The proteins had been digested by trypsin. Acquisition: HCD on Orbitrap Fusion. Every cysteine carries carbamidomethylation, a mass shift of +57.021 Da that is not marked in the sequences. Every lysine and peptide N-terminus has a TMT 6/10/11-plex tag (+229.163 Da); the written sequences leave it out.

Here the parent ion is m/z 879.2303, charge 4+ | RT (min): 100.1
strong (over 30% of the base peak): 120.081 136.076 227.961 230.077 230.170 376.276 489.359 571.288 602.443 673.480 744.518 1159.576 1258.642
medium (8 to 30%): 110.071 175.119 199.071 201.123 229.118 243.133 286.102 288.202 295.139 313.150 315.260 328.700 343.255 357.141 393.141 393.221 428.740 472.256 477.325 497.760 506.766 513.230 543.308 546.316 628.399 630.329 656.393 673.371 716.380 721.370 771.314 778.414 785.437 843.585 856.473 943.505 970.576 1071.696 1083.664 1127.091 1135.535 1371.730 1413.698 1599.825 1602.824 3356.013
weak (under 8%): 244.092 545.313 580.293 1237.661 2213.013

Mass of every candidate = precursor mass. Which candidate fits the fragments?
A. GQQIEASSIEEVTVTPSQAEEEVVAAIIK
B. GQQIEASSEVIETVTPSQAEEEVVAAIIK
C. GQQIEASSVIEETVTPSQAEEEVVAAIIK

B, that is, GQQIEASSEVIETVTPSQAEEEVVAAIIK.

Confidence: 99%
Ion assignments: 201.123 -> TV internal, 229.118 -> EV internal, 230.170 -> whole tag, 243.133 -> IE internal, 295.139 -> PSQ-H2O internal, 313.150 -> PSQ internal, 376.276 -> y1, 489.359 -> y2, 513.230 -> PSQAE internal, 543.308 -> b3, 602.443 -> y3, 628.399 -> a4, 656.393 -> b4, 673.480 -> y4, 744.518 -> y5, 785.437 -> b5, 843.585 -> y6, 856.473 -> b6, 943.505 -> b7, 1071.696 -> y8, 1159.576 -> b9, 1258.642 -> b10, 1371.730 -> b11